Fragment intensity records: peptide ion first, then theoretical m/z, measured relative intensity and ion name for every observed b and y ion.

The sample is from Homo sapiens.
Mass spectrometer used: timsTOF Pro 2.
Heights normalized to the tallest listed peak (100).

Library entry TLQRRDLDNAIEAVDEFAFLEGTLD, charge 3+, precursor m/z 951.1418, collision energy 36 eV
247.129 / 55 y2
405.198 / 56 y4
499.773 / 76 b8^2
534.241 / 17 y5
592.313 / 37 b10^2
647.325 / 64 y6
648.855 / 70 b11^2
713.376 / 44 b12^2
748.894 / 69 b13^2
770.427 / 61 b6
794.393 / 31 y7
798.429 / 63 b14^2
855.942 / 55 b15^2
865.430 / 38 y8
920.463 / 5 b16^2
1029.516 / 67 b18^2
1103.050 / 81 b19^2
1159.592 / 70 b20^2
1224.114 / 55 b21^2
1252.624 / 48 b22^2
1256.568 / 16 y11
1303.148 / 100 b23^2

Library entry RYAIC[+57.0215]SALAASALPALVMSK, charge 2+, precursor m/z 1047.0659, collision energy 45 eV
234.145 / 80 y2
320.172 / 47 b2
365.185 / 85 y3
464.254 / 59 y4
577.338 / 32 y5
648.375 / 75 y6
664.324 / 74 b5
745.428 / 100 y7
751.356 / 68 b6
822.393 / 90 b7
858.512 / 66 y8
929.549 / 28 y9
935.477 / 54 b8
1006.514 / 55 b9
1016.581 / 18 y10
1077.551 / 56 b10
1087.618 / 17 y11
1158.655 / 51 y12
1164.583 / 45 b11
1235.620 / 50 b12
1271.739 / 7 y13
1342.776 / 54 y14
1348.704 / 49 b13
1516.794 / 35 b15
1629.878 / 17 b16

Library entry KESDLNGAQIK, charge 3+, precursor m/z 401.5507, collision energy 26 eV
258.145 / 80 b2
260.197 / 67 y2
345.177 / 39 b3
459.293 / 49 y4
460.204 / 100 b4
516.314 / 58 y5
573.288 / 40 b5
630.357 / 44 y6
943.448 / 56 b9

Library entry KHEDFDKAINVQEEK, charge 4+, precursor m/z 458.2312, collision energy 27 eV
276.155 / 61 y2
405.198 / 74 y3
450.714 / 100 b7^2
486.233 / 88 b8^2
510.231 / 32 b4
533.257 / 40 y4
542.775 / 60 b9^2
599.796 / 63 b10^2
632.325 / 55 y5
649.330 / 86 b11^2
746.368 / 77 y6
772.326 / 35 b6
842.402 / 72 b14^2
859.452 / 30 y7
900.421 / 46 b7
930.489 / 39 y8
971.458 / 15 b8
1084.542 / 49 b9

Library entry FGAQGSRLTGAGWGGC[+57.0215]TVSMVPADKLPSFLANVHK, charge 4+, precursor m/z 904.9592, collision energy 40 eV
404.193 / 17 b4
414.740 / 55 y7^2
488.254 / 86 b10^2
497.283 / 92 y4
523.773 / 61 b11^2
552.283 / 66 b12^2
563.324 / 34 y10^2
645.323 / 84 b13^2
673.834 / 77 b14^2
681.404 / 91 y6
702.344 / 62 b15^2
704.347 / 46 b7
768.930 / 100 y14^2
782.360 / 70 b16^2
817.432 / 54 b8
828.473 / 30 y7
882.418 / 52 b18^2
883.985 / 30 y16^2
918.479 / 52 b9
925.934 / 91 b19^2
927.501 / 56 y17^2
975.501 / 24 b10
977.035 / 56 y18^2
1012.557 / 43 y9
1027.559 / 54 y19^2
1040.988 / 62 b21^2
1046.538 / 50 b11
1103.559 / 30 b12
1107.574 / 93 y20^2
1136.085 / 38 y21^2
1164.596 / 75 y22^2
1286.146 / 80 y24^2
1289.639 / 21 b13
1346.660 / 12 b14
1536.853 / 54 y14

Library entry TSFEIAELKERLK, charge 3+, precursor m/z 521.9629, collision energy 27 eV
393.763 / 35 y6^2
416.298 / 21 y3
458.285 / 19 y7^2
465.198 / 23 b4
493.803 / 27 y8^2
510.274 / 26 b9^2
545.341 / 15 y4
550.345 / 22 y9^2
614.867 / 33 y10^2
652.846 / 19 b11^2
673.436 / 6 y5
688.401 / 100 y11^2
731.917 / 56 y12^2
778.362 / 8 b7
786.520 / 14 y6
915.562 / 24 y7
986.599 / 22 y8
1099.683 / 15 y9

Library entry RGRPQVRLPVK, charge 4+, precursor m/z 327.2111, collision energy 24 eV
298.175 / 60 b5^2
343.234 / 100 y3
347.709 / 90 b6^2
370.231 / 66 b3
425.760 / 72 b7^2
467.284 / 67 b4
482.302 / 62 b8^2
580.362 / 92 b10^2
694.411 / 54 b6
711.488 / 50 y6
839.546 / 56 y7

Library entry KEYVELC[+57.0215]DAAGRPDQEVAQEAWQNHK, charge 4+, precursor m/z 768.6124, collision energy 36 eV
258.145 / 49 b2
284.172 / 71 y2
356.680 / 92 y5^2
392.198 / 49 y6^2
398.215 / 38 y3
421.208 / 40 b3
456.720 / 24 y7^2
519.234 / 55 b8^2
520.277 / 13 b4
520.749 / 65 y8^2
526.273 / 69 y4
554.753 / 100 b9^2
556.268 / 71 y9^2
605.802 / 69 y10^2
649.319 / 66 b5
696.832 / 6 b12^2
712.353 / 52 y5
734.352 / 60 y12^2
762.403 / 51 b6
783.390 / 55 y6
802.872 / 50 b14^2
840.392 / 53 y14^2
866.902 / 96 b15^2
912.432 / 80 y7
922.434 / 32 b7
931.423 / 76 b16^2
946.954 / 33 y16^2
980.957 / 37 b17^2
982.472 / 64 y17^2
1016.476 / 61 b18^2
1017.991 / 84 y18^2
1037.461 / 40 b8
1040.491 / 66 y8
1080.505 / 60 b19^2
1111.528 / 18 y9
1145.026 / 59 b20^2
1179.535 / 35 b10
1180.545 / 62 b21^2
1212.062 / 46 y21^2
1236.557 / 45 b11

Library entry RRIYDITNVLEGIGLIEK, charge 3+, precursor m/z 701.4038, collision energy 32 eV
352.696 / 36 b5^2
389.239 / 42 y3
459.761 / 48 b7^2
502.324 / 11 y4
516.783 / 60 b8^2
559.345 / 72 y5
566.317 / 48 b9^2
592.848 / 55 y11^2
622.859 / 50 b10^2
672.429 / 38 y6
687.380 / 6 b11^2
729.451 / 35 y7
772.433 / 59 b13^2
800.944 / 100 b14^2
817.468 / 7 b6
857.486 / 31 b15^2
858.493 / 33 y8
914.028 / 48 b16^2
971.577 / 65 y9
978.549 / 64 b17^2
1032.558 / 34 b8
1131.627 / 12 b9
1184.688 / 24 y11

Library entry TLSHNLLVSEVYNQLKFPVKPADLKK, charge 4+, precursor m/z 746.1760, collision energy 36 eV
302.171 / 87 b3
333.682 / 67 b6^2
388.292 / 28 y3
390.224 / 68 b7^2
439.758 / 66 b8^2
483.274 / 67 b9^2
547.796 / 91 b10^2
553.273 / 46 b5
597.330 / 58 b11^2
635.898 / 71 y11^2
666.357 / 49 b6
671.409 / 61 y6
692.440 / 63 y12^2
779.441 / 45 b7
799.504 / 56 y7
813.490 / 65 y14^2
878.509 / 31 b8
895.022 / 100 y15^2
944.556 / 87 y16^2
965.541 / 35 b9
994.036 / 37 b17^2
995.625 / 34 y9
1009.078 / 73 y17^2
1052.594 / 46 y18^2
1092.097 / 63 b19^2
1094.584 / 39 b10
1102.128 / 67 y19^2
1193.652 / 46 b11
1270.788 / 46 y11